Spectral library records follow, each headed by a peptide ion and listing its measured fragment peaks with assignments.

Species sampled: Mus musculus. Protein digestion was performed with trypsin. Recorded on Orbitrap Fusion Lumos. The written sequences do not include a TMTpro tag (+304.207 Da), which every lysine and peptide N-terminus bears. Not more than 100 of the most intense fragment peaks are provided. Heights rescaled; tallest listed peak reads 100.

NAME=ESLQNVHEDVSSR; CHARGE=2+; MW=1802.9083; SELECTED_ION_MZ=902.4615
M/Z       Height    Ion
110.071   6         immonium H
122.952   2
146.970   2
148.572   2
151.565   3
158.092   5         y1-NH3
159.520   3
160.497   2
175.118   18        y1
178.300   3
209.471   3
219.655   3
230.169   16
232.176   4
244.897   3
245.124   6         y2-NH3
262.150   4         y2
267.108   4         internal HE
268.919   4
272.527   3
305.214   7         tag ion
321.208   3
331.881   3
346.717   3
349.183   10        y3
364.127   3         internal HED-H2O
382.135   7         internal HED
402.184   3
406.262   9         a1
430.240   6         y4-H2O
434.222   5
434.256   31        b1
448.251   100       y4
458.233   4
481.205   9         internal VHED
521.289   17        b2
546.251   6         y5-NH3
548.373   4
563.277   27        y5
578.079   3
600.346   4
606.374   6         a3
634.373   16        b3
692.319   11        y6
708.827   4
723.309   3
728.368   3         b10²⁺
762.432   12        b4
769.348   4
812.352   10        y7-NH3
829.379   34        y7
876.474   39        b5
928.447   21        y8
975.542   28        b6
1008.437  5
1025.465  5         y9-NH3
1042.489  12        y9
1110.497  3
1112.602  9         b7
1153.529  6         y10-NH3
1170.549  13        y10
1195.553  4
1196.521  9
1199.542  4
1202.552  4
1215.578  3
1241.637  6         b8
1283.627  8         y11
1327.569  3
1353.642  4         y12-NH3
1356.672  36        b9
1370.663  41        y12
1419.111  3
1490.705  4
1499.707  10
1556.725  4
1557.753  4
1571.738  6
1574.752  15
1607.737  5
1610.748  4
1625.761  15
1642.779  37
1643.780  94
1672.779  9
1785.905  14
Match confidence: very strong

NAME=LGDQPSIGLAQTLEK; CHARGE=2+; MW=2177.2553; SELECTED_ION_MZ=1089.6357
M/Z       Height    Ion
119.592   5
135.840   5
143.601   5
149.199   7
149.208   12
149.227   5
150.890   4
151.643   5
168.710   6
170.618   5
183.605   6
226.098   6
230.170   26
233.179   12
305.214   29        tag ion
307.290   6
368.054   7
388.287   14
390.302   13        a1
418.298   45        b1
450.314   7
451.319   77        y1
475.319   9         b2
580.361   38        y2
585.241   7
590.346   100       b3
677.491   9
690.410   18        a4
693.444   22        y3
718.404   82        b4
794.491   34        y4
902.487   22        b6
922.552   15        y5
987.577   14        a7
993.588   19        y6
997.564   13        b7-H2O
1010.559  9
1015.570  24        b7
1072.589  20        b8
1106.678  9         y7
1145.464  7
1157.678  9         a9
1163.694  44        y8
1185.673  23        b9
1256.714  8         b10
1385.776  13
1460.856  40        y11
1570.889  8
1571.894  19        y12-NH3
1588.916  10        y12
1682.887  11
1710.918  9         b14-NH3
1760.969  12        y14
1950.644  8
2160.240  11
Match confidence: very strong